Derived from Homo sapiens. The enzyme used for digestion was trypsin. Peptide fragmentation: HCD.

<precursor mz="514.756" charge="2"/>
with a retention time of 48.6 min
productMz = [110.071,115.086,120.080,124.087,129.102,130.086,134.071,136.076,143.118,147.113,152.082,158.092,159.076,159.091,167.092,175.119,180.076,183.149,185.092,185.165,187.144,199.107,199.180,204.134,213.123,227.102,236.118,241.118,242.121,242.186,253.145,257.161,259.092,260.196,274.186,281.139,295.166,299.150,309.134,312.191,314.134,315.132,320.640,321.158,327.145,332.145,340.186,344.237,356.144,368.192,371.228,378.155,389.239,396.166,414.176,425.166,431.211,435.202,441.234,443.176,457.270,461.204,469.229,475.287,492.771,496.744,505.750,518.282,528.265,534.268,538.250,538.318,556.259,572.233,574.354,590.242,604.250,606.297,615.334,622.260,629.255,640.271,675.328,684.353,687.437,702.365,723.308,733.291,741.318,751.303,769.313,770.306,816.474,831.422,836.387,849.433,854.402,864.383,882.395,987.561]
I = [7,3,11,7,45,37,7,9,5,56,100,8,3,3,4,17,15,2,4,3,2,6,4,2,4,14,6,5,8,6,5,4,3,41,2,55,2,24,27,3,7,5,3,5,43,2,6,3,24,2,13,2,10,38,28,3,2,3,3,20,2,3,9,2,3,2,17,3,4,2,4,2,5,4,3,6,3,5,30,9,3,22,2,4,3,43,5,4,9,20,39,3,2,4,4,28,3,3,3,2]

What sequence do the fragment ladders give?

The precursor at m/z 514.756, charge 2+, has a neutral mass of 1027.497 Da.

The y series is read from the C-terminus and starts from water plus a proton (19.018):
y1 147.113: +128.095 = K
y2 260.196: +113.083 = L/I
y3 389.239: +129.043 = E
y4 518.282: +129.043 = E
y5 615.334: +97.052 = P
y6 702.365: +87.031 = S
y7 849.433: +147.068 = F
Whole peptide (MH+) minus the last y ion: 179.07 = H with the terminal +42.01

From the N-terminus, the b series, with one proton (1.007) as its origin:
b1 180.076: +179.069 = H with the terminal +42.01
b2 327.145: +147.069 = F
b3 414.176: +87.031 = S
b5 640.271: +226.095 = a gap that could be E + P
b6 769.313: +129.042 = E
b7 882.395: +113.082 = L/I
From the final b ion to the whole peptide (MH+ minus water): 128.10 = K

Result: (ac)-HFSPEELK, 1027.497 Da (calculated). Note that the steps do not separate L from I.

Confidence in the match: confident
Identified fragments: 152.08 = a(1); 147.11 = y(1); 129.10 = y(1)-H2O; 327.15 = b(2); 702.37 = y(6); 260.20 = y(2); 769.31 = b(6); 396.17 = b(3)-H2O; 130.09 = y(1)-NH3; 615.33 = y(5); 414.18 = b(3); 849.43 = y(7); 309.13 = b(2)-H2O; 299.15 = a(2); 356.14 = int PEE; 640.27 = b(5); 443.18 = int SPEE; 751.30 = b(6)-H2O; 505.75 = parent-H2O^2+; 180.08 = b(1); 227.10 = int PE; 371.23 = y(3)-H2O; 120.08 = immonium F; 389.24 = y(3); 622.26 = b(5)-H2O; 469.23 = int PEEL; 741.32 = a(6); 314.13 = int SPE; 110.07 = immonium H; 199.11 = int PE-CO; 242.19 = y(2)-H2O; 185.09 = int SP; 684.35 = y(6)-H2O; 831.42 = y(7)-H2O; 864.38 = b(7)-H2O; 320.64 = b(5)^2+; 259.09 = int EE; 518.28 = y(4); 854.40 = a(7); 461.20 = int FSPE; 882.40 = b(7)